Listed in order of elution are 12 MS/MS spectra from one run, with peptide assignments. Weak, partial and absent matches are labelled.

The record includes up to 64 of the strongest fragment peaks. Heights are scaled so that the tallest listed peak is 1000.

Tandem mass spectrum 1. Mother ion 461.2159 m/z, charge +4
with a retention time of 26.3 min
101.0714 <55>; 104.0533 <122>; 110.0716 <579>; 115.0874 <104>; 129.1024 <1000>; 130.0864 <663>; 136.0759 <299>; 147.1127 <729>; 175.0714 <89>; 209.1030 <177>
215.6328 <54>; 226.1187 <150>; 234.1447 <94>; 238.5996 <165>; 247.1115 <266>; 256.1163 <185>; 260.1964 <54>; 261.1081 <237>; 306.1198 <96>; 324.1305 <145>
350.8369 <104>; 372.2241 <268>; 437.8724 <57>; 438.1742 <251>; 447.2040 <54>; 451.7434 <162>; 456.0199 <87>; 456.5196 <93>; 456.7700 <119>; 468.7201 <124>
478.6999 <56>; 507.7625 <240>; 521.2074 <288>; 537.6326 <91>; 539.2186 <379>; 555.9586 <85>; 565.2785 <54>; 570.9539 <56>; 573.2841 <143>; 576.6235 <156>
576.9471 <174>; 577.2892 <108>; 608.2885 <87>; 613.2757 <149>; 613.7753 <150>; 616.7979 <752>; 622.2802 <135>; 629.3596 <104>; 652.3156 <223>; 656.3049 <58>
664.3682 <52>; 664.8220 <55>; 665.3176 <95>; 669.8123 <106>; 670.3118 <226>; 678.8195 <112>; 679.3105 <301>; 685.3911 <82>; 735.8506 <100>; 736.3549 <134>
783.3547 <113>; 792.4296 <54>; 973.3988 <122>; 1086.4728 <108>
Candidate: HAN[Deamidated]NTASMHRAAESCIK (0.95)
Modifications: deamidation on N3
Bond coverage: 9 of 16
Ions assigned: 147.1127 -> y1 | 260.1964 -> y2 | 507.7625 -> y9++ | 573.2841 -> y10++ | 616.7979 -> y11++ | 652.3156 -> y12++ | 209.1030 -> b2 | 324.1305 -> b3 | 438.1742 -> b4 | 539.2186 -> b5 | 129.1024 -> y1-H2O | 130.0864 -> y1-NH3 | 608.2885 -> y11-NH3++ | 306.1198 -> b3-H2O | 521.2074 -> b5-H2O | 261.1081 -> b5-H2O++ | 104.0533 -> immonium M | 110.0716 -> immonium H

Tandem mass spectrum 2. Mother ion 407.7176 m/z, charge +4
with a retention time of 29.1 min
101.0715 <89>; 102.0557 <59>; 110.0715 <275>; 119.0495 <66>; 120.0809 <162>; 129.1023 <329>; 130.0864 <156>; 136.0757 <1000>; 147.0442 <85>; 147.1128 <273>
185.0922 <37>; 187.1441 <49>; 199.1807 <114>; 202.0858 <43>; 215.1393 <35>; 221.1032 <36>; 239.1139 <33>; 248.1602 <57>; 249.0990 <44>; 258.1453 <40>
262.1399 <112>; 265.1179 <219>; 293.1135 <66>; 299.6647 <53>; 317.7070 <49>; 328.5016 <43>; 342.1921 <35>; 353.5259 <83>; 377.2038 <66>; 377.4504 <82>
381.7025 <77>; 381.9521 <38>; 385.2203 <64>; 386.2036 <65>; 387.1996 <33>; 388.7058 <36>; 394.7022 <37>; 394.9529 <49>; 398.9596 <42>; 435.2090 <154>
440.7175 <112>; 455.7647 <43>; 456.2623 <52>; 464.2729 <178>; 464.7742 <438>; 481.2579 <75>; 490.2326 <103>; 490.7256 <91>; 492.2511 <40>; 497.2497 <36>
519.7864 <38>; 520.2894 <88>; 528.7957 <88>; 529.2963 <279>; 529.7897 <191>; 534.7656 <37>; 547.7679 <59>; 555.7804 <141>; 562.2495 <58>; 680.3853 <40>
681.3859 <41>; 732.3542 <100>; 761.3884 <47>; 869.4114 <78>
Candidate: NARFHFTHTIQQK (0.75)
Ions assigned: 147.1128 -> y1 | 342.1921 -> b3 | 387.1996 -> b6++ | 129.1023 -> y1-H2O | 130.0864 -> y1-NH3 | 258.1453 -> y2-NH3 | 385.2203 -> y3-H2O | 386.2036 -> y3-NH3 | 497.2497 -> b8-H2O++ | 547.7679 -> b9-H2O++ | 732.3542 -> b12-H2O++ | 101.0715 -> immonium Q | 110.0715 -> immonium H | 120.0809 -> immonium F

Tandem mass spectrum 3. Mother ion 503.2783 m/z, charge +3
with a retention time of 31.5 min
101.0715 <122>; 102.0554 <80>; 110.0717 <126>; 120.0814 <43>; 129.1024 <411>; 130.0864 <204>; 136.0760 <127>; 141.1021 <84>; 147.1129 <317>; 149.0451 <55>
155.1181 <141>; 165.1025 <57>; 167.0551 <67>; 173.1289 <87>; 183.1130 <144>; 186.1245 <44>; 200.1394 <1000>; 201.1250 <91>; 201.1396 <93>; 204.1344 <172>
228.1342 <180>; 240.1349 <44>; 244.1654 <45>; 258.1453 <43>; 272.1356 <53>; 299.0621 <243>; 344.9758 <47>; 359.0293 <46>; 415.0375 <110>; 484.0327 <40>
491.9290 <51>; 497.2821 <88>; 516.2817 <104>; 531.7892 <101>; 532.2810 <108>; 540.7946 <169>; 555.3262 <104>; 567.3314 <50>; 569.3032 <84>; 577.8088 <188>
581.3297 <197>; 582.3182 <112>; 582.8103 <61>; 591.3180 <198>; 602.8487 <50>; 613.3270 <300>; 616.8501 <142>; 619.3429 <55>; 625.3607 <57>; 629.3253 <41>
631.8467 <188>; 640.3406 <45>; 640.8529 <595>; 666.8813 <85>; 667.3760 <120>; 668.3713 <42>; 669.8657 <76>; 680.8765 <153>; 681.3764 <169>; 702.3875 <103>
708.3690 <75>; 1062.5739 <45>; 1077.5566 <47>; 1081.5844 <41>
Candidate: NIVTPRTP[Oxidation]PPSQGK (0.35); else NIVTPRTPP[Oxidation]PSQGK (0.20); else NIVTPRTPPP[Oxidation]SQGK (0.10); else NIVTP[Oxidation]RTPPPSQGK (0.05)
Ions assigned, taking the likeliest candidate: 147.1129 -> y1 | 204.1344 -> y2 | 516.2817 -> y5 | 613.3270 -> y6 | 540.7946 -> y10++ | 591.3180 -> y11++ | 640.8529 -> y12++ | 228.1342 -> b2 | 129.1024 -> y1-H2O | 130.0864 -> y1-NH3 | 186.1245 -> y2-H2O | 708.3690 -> y7-H2O | 1062.5739 -> y10-H2O | 531.7892 -> y10-H2O++ | 532.2810 -> y10-NH3++ | 582.3182 -> y11-H2O++ | 582.8103 -> y11-NH3++ | 631.8467 -> y12-H2O++ | 200.1394 -> a2 | 173.1289 -> VT-CO internal | 183.1130 -> VT-H2O internal | 201.1250 -> VT internal | 101.0715 -> immonium Q

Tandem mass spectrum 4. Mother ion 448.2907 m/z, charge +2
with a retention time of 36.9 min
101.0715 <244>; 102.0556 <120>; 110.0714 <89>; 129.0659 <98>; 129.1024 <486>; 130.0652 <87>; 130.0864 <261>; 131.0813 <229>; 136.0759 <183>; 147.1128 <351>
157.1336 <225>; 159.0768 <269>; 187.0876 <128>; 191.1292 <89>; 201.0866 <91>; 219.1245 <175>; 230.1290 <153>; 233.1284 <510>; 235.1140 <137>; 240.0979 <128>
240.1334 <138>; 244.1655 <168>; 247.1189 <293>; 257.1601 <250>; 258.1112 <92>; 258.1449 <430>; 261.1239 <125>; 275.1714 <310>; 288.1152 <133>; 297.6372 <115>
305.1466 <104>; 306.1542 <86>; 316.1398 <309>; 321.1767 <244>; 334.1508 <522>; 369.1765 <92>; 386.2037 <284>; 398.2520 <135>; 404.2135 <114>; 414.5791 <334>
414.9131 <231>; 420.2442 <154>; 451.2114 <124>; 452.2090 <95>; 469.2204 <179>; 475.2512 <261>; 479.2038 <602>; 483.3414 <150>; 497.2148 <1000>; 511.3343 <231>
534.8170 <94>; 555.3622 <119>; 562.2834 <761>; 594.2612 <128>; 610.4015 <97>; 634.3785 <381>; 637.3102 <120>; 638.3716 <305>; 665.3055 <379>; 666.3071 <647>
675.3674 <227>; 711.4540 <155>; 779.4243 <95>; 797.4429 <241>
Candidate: AIIRTPPK (0.70)
Ions assigned: 147.1128 -> y1 | 244.1655 -> y2 | 711.4540 -> y6 | 555.3622 -> b5 | 129.1024 -> y1-H2O | 130.0864 -> y1-NH3 | 157.1336 -> a2

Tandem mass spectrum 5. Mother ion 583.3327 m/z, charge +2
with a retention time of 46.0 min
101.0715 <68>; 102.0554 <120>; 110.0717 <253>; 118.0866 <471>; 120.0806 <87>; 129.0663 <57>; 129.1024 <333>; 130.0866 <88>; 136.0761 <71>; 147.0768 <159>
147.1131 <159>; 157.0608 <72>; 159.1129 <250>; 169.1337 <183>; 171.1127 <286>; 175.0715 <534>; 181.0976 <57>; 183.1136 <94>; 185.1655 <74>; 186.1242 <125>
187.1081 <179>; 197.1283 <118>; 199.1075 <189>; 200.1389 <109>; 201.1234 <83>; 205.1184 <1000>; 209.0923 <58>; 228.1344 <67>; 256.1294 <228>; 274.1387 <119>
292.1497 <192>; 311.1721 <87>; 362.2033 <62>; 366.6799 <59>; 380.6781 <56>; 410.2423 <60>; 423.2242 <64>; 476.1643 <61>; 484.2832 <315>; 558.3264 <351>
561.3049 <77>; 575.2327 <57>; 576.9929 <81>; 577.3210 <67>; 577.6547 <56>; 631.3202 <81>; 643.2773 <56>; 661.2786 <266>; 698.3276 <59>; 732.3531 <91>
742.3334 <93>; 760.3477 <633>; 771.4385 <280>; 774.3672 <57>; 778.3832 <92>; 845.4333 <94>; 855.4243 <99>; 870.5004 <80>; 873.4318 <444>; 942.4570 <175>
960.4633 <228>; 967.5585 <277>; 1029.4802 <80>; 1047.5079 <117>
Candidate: PTPVNVPVSQK (0.99)
Modifications: none
Bond coverage: 6 of 10
Ions assigned: 147.1131 -> y1 | 362.2033 -> y3 | 558.3264 -> y5 | 771.4385 -> y7 | 870.5004 -> y8 | 967.5585 -> y9 | 484.2832 -> y9++ | 199.1075 -> b2 | 129.1024 -> y1-H2O | 130.0866 -> y1-NH3 | 181.0976 -> b2-H2O | 171.1127 -> a2 | 311.1721 -> PVN internal | 410.2423 -> PVNV internal | 101.0715 -> immonium Q

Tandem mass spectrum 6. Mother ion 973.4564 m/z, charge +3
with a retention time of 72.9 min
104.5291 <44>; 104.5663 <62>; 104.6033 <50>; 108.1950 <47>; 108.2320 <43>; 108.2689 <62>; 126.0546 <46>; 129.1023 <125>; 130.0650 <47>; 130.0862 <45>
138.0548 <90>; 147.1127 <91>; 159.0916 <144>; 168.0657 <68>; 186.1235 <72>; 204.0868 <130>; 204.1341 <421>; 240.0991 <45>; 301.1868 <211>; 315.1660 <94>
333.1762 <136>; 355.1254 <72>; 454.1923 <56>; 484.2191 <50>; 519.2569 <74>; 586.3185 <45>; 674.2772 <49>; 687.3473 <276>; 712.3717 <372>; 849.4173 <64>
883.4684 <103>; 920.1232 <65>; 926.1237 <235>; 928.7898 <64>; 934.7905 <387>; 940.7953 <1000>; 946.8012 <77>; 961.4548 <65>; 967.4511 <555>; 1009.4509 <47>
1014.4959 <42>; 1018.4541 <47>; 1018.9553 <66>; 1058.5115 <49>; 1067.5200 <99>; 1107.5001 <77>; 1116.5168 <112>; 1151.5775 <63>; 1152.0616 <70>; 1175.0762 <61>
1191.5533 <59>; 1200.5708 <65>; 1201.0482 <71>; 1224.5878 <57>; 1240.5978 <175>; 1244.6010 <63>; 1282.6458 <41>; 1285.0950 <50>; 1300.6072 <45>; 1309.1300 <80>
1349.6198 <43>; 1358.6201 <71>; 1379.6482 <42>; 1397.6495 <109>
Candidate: EQDVVQGWRETS[Phospho]PTRGEPVPAWEGK (0.50); else EQDVVQGWRET[Phospho]SPTRGEPVPAWEGK (0.10)
Ions assigned, taking the likeliest candidate: 147.1127 -> y1 | 204.1341 -> y2 | 333.1762 -> y3 | 519.2569 -> y4 | 687.3473 -> y6 | 883.4684 -> y8 | 712.3717 -> y13++ | 849.4173 -> y22+++ | 1018.4541 -> b17++ | 1116.5168 -> b19++ | 1200.5708 -> b21++ | 129.1023 -> y1-H2O | 130.0862 -> y1-NH3 | 186.1235 -> y2-H2O | 315.1660 -> y3-H2O | 1175.0762 -> y21-H3PO4++ | 240.0991 -> b2-H2O | 355.1254 -> b3-H2O | 454.1923 -> b4-H2O | 1397.6495 -> b12-H3PO4 | 1009.4509 -> b17-H2O++ | 1067.5200 -> b19-H3PO4++ | 1107.5001 -> b19-H2O++ | 1151.5775 -> b21-H3PO4++ | 1191.5533 -> b21-H2O++ | 1244.6010 -> b22-H3PO4++ | 1285.0950 -> b22-NH3++ | 1309.1300 -> b23-H3PO4++ | 1349.6198 -> b23-NH3++ | 940.7953 -> precursor-H3PO4+++ | 967.4511 -> precursor-H2O+++ | 484.2191 -> PAWE internal | 159.0916 -> immonium W | 1018.9553 -> b17++ isotope

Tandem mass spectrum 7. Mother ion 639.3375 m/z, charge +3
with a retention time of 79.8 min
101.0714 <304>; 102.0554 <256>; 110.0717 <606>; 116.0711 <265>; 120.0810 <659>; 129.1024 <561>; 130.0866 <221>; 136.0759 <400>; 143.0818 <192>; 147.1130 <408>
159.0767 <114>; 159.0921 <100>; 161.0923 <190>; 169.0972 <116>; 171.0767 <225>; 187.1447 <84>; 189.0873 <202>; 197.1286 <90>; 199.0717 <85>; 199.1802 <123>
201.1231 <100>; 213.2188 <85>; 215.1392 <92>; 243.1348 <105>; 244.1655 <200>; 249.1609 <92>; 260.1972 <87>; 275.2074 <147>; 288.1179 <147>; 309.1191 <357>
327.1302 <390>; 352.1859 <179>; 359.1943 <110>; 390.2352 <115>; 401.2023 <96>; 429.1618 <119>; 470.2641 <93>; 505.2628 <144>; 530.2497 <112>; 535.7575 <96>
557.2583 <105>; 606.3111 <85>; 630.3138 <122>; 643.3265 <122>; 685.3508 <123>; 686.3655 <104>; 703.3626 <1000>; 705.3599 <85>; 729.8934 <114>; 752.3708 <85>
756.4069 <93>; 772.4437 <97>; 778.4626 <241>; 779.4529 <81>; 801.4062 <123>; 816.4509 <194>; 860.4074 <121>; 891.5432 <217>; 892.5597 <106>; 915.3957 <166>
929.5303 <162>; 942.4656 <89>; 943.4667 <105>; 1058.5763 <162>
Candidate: ESQISAEIELLPTN[Deamidated]DKK (0.99)
Modifications: deamidation on N14
Bond coverage: 11 of 16
Ions assigned: 147.1130 -> y1 | 275.2074 -> y2 | 390.2352 -> y3 | 505.2628 -> y4 | 606.3111 -> y5 | 703.3626 -> y6 | 352.1859 -> y6++ | 816.4509 -> y7 | 929.5303 -> y8 | 1058.5763 -> y9 | 686.3655 -> y12++ | 729.8934 -> y13++ | 129.1024 -> y1-H2O | 130.0866 -> y1-NH3 | 685.3508 -> y6-H2O | 199.0717 -> b2-H2O | 327.1302 -> b3-H2O | 102.0554 -> a1 | 189.0873 -> a2 | 288.1179 -> SAE internal | 401.2023 -> ISAE internal | 429.1618 -> PTN[Deamidated]D internal | 557.2583 -> PTN[Deamidated]DK internal | 101.0714 -> immonium Q

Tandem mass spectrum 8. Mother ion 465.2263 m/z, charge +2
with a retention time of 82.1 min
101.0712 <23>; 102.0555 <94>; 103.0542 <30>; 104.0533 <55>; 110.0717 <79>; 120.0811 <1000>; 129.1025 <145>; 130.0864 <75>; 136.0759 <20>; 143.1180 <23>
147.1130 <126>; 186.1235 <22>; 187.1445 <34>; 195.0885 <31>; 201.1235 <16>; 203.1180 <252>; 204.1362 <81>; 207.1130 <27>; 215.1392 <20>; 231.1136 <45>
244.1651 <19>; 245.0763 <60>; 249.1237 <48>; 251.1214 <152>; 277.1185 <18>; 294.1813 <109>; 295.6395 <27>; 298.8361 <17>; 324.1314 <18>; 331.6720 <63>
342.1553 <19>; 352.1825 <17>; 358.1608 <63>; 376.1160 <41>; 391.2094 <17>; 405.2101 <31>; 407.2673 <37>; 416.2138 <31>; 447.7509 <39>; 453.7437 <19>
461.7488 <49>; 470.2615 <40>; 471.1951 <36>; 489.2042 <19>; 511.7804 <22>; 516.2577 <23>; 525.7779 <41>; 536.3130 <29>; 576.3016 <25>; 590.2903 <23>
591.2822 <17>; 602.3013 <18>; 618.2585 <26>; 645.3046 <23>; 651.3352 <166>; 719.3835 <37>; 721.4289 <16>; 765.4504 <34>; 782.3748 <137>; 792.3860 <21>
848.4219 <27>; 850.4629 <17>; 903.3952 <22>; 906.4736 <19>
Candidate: FMDELFK (0.99)
Modifications: none
Bond coverage: 6 of 6
Ions assigned: 147.1130 -> y1 | 294.1813 -> y2 | 407.2673 -> y3 | 536.3130 -> y4 | 651.3352 -> y5 | 782.3748 -> y6 | 129.1025 -> y1-H2O | 130.0864 -> y1-NH3 | 618.2585 -> b5-H2O | 251.1214 -> a2 | 245.0763 -> DE internal | 358.1608 -> DEL internal | 376.1160 -> MDE internal | 489.2042 -> MDEL internal | 102.0555 -> immonium E | 104.0533 -> immonium M | 120.0811 -> immonium F

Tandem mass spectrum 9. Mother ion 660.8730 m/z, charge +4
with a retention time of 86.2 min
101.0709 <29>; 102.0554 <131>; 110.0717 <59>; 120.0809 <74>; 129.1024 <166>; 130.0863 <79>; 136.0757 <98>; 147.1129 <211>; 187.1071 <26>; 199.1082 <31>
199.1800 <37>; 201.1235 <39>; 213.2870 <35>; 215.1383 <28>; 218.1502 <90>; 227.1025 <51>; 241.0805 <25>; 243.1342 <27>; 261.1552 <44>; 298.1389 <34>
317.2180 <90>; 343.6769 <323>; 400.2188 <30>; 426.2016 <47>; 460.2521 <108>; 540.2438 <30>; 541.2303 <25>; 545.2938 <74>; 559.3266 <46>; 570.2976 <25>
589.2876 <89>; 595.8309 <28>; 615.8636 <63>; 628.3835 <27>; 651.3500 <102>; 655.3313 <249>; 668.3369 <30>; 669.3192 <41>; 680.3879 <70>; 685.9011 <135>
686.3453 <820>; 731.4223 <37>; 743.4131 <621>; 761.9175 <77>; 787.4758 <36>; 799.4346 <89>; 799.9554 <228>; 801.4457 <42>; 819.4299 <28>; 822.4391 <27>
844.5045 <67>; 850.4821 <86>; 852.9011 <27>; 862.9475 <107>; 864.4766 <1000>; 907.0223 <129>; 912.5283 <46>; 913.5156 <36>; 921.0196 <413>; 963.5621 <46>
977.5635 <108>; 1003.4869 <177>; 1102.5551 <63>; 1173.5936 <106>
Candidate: IRIIAQRIYGADDIELLPEAQNK picked at isotope +1 (0.99)
Modifications: none
Bond coverage: 11 of 22
Ions assigned: 147.1129 -> y1 | 261.1552 -> y2 | 460.2521 -> y4 | 589.2876 -> y5 | 686.3453 -> y6 | 343.6769 -> y6++ | 799.4346 -> y7 | 400.2188 -> y7++ | 912.5283 -> y8 | 628.3835 -> b11++ | 685.9011 -> b12++ | 743.4131 -> b13++ | 799.9554 -> b14++ | 864.4766 -> b15++ | 921.0196 -> b16++ | 977.5635 -> b17++ | 129.1024 -> y1-H2O | 130.0863 -> y1-NH3 | 668.3369 -> y6-H2O | 669.3192 -> y6-NH3 | 199.1082 -> PE-CO internal | 215.1383 -> IE-CO internal | 227.1025 -> PE internal | 243.1342 -> IE internal | 298.1389 -> PEA internal | 426.2016 -> PEAQ internal | 540.2438 -> PEAQN internal | 101.0709 -> immonium Q | 102.0554 -> immonium E | 136.0757 -> immonium Y

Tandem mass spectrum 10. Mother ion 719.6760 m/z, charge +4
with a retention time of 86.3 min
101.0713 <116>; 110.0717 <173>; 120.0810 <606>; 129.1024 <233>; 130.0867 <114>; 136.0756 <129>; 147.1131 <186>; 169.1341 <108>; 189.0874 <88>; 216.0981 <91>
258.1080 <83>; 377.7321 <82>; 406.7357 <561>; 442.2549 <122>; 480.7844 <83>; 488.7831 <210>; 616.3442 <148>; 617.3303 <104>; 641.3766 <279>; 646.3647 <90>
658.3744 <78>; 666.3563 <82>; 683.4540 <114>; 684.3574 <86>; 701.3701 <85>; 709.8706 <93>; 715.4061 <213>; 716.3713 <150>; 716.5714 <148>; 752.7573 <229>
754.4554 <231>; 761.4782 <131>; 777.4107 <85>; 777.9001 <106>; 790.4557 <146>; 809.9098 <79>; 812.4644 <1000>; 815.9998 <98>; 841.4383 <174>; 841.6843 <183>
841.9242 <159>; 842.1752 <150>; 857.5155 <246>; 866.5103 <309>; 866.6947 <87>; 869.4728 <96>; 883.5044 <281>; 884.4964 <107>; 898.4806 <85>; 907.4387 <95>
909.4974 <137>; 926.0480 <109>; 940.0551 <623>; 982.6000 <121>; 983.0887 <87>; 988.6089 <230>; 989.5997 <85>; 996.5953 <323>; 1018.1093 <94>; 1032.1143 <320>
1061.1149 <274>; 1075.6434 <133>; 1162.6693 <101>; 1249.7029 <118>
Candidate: RALATQLPVIPRSQVTFLAPVTRPDK picked at isotope +1 (0.90)
Modifications: none
Bond coverage: 10 of 25
Ions assigned: 147.1131 -> y1 | 616.3442 -> y5 | 715.4061 -> y6 | 812.4644 -> y7 | 406.7357 -> y7++ | 883.5044 -> y8 | 442.2549 -> y8++ | 996.5953 -> y9 | 1061.1149 -> y19++ | 641.3766 -> b6 | 754.4554 -> b7 | 377.7321 -> b7++ | 815.9998 -> b15++ | 866.5103 -> b16++ | 940.0551 -> b17++ | 1032.1143 -> b19++ | 129.1024 -> y1-H2O | 130.0867 -> y1-NH3 | 857.5155 -> b16-H2O++ | 216.0981 -> SQ internal | 666.3563 -> PVTRPD internal | 101.0713 -> immonium Q | 120.0810 -> immonium F

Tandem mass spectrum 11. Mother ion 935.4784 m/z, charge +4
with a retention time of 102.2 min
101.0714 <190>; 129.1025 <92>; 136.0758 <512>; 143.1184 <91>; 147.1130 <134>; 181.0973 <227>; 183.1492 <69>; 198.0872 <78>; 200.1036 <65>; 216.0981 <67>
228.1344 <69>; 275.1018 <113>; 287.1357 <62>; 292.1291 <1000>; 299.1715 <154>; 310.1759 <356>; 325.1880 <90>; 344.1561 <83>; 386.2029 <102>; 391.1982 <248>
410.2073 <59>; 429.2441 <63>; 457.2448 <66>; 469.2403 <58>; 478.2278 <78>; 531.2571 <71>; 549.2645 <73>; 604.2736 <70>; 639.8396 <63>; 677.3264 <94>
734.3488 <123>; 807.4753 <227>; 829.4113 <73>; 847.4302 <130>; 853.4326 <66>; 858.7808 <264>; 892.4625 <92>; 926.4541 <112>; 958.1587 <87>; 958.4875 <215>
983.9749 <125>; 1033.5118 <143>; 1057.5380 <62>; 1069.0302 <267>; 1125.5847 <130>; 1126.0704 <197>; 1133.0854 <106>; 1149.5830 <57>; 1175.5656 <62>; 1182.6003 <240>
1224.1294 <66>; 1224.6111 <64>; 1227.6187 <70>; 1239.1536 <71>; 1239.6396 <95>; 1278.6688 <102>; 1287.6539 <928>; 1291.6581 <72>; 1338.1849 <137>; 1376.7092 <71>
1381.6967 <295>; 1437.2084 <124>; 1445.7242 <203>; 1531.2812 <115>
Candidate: YQVSAQGIQSTPLNLAVNWRCEPASTDLRIDYK picked at isotope +2 (0.98)
Modifications: none
Bond coverage: 20 of 32
Ions assigned: 147.1130 -> y1 | 310.1759 -> y2 | 807.4753 -> y6 | 1278.6688 -> y11 | 639.8396 -> y11++ | 983.9749 -> y16++ | 1033.5118 -> y17++ | 1069.0302 -> y18++ | 1125.5847 -> y19++ | 1182.6003 -> y20++ | 1239.1536 -> y21++ | 1287.6539 -> y22++ | 858.7808 -> y22+++ | 1338.1849 -> y23++ | 892.4625 -> y23+++ | 1381.6967 -> y24++ | 1445.7242 -> y25++ | 292.1291 -> b2 | 391.1982 -> b3 | 478.2278 -> b4 | 549.2645 -> b5 | 677.3264 -> b6 | 734.3488 -> b7 | 847.4302 -> b8 | 129.1025 -> y1-H2O | 1437.2084 -> y25-NH3++ | 275.1018 -> b2-NH3 | 531.2571 -> b5-H2O | 829.4113 -> b8-H2O | 198.0872 -> QS-H2O internal | 200.1036 -> AQ internal | 216.0981 -> QS internal | 228.1344 -> QV internal | 287.1357 -> SAQ internal | 299.1715 -> QGI internal | 325.1880 -> PLN internal | 344.1561 -> SAQG internal | 386.2029 -> QVSA internal | 101.0714 -> immonium Q | 136.0758 -> immonium Y

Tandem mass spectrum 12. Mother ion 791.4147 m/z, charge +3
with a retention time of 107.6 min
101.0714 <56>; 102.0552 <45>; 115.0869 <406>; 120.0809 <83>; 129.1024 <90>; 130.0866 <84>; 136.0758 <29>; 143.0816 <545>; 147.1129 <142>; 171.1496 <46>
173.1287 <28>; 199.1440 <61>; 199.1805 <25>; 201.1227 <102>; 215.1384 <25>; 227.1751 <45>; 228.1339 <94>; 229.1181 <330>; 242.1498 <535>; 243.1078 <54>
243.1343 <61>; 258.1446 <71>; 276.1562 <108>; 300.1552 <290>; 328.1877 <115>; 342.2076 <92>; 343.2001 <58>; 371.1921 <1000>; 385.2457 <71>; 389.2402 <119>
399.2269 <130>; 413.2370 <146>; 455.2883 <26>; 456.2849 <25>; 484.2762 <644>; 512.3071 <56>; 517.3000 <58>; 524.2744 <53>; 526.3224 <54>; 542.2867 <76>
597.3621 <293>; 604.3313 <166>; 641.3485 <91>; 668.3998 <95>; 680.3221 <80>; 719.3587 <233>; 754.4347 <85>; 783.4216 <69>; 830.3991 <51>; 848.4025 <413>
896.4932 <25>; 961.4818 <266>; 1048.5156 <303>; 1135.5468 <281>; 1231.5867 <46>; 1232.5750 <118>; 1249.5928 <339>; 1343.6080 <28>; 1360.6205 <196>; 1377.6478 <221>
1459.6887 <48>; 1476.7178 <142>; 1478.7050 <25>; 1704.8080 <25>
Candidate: [Carbamyl]-VVELLADIVQNSSLEDSQIEK (0.90)
Modifications: carbamylation on the N-terminus
Bond coverage: 20 of 20
Ions assigned: 147.1129 -> y1 | 276.1562 -> y2 | 389.2402 -> y3 | 517.3000 -> y4 | 604.3313 -> y5 | 719.3587 -> y6 | 848.4025 -> y7 | 961.4818 -> y8 | 1048.5156 -> y9 | 1135.5468 -> y10 | 1249.5928 -> y11 | 1377.6478 -> y12 | 1476.7178 -> y13 | 143.0816 -> b1 | 242.1498 -> b2 | 371.1921 -> b3 | 484.2762 -> b4 | 597.3621 -> b5 | 668.3998 -> b6 | 783.4216 -> b7 | 129.1024 -> y1-H2O | 130.0866 -> y1-NH3 | 258.1446 -> y2-H2O | 1231.5867 -> y11-H2O | 1232.5750 -> y11-NH3 | 1360.6205 -> y12-NH3 | 680.3221 -> y12-H2O++ | 1459.6887 -> y13-NH3 | 115.0869 -> a1 | 343.2001 -> a3 | 456.2849 -> a4 | 173.1287 -> SL-CO internal | 199.1805 -> LL-CO internal | 201.1227 -> SL internal | 215.1384 -> EL-CO internal | 227.1751 -> LL internal | 228.1339 -> VQ internal | 229.1181 -> VE internal | 243.1078 -> QN internal | 243.1343 -> EL internal | 300.1552 -> LAD internal | 328.1877 -> DIV internal | 399.2269 -> ADIV internal | 413.2370 -> LLAD internal | 455.2883 -> VELL internal | 101.0714 -> immonium Q | 102.0552 -> immonium E

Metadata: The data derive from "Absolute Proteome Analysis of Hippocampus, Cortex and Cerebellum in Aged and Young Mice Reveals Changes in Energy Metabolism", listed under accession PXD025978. Taxon: Mus musculus. Brain regions lysed in SDS; MED FASP digestion with LysC then trypsin without cysteine alkylation; LC-MS/MS on Q Exactive HF; MaxQuant analysis with total protein approach quantification. Sample details: strain: C57BL/10J; extract: SDS lysate, MED FASP LysC and trypsin digest. The digest was prepared with trypsin. MS instrument: Q Exactive HF | fragmentation: HCD.